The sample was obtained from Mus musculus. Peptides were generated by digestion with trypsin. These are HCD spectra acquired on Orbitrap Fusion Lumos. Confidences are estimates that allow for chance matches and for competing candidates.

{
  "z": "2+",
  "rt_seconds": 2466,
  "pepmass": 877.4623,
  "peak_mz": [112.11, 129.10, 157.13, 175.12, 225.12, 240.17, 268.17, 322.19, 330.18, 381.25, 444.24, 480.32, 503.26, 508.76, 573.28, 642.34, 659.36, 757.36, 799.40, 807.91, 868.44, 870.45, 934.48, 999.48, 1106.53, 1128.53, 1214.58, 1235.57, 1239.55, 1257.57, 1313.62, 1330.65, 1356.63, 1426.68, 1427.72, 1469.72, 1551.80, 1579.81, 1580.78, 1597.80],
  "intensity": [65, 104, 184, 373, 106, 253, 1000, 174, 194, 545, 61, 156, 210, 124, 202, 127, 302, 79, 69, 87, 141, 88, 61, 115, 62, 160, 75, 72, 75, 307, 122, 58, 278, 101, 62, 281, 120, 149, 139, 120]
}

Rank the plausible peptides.
[Delta:H(2)C(2)]-IQLVEEELDRAQER
Confidence: fairly confident, 90%
Competing matches: -

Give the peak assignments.
175.12: y1, 503.26: y4, 659.36: y5, 444.24: y7++, 508.76: y8++, 573.28: y9++, 807.91: y13++, 268.17: b2, 381.25: b3, 480.32: b4, 642.34: y5-NH3, 757.36: y6-NH3, 870.45: y7-NH3, 999.48: y8-NH3, 1128.53: y9-NH3, 1257.57: y10-NH3, 1356.63: y11-NH3, 1469.72: y12-NH3, 799.40: y13-NH3++, 112.11: a1, 240.17: a2, 868.44: parent-H2O++